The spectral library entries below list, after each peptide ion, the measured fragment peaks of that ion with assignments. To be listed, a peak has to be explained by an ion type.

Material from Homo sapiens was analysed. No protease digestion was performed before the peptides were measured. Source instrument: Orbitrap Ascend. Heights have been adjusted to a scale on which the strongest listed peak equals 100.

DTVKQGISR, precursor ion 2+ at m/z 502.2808
175.119 ... 2% "y1";
189.087 ... 2% "a2";
199.072 ... 2% "b2-H2O";
217.082 ... 2% "b2";
298.140 ... 3% "b3-H2O";
432.257 ... 6% "y4";
542.304 ... 1% "y5-H2O";
560.315 ... 16% "y5";
688.411 ... 21% "y6";
787.477 ... 8% "y7";
888.526 ... 6% "y8";
1003.554 ... 100% "precursor"
Estimated probability: 99%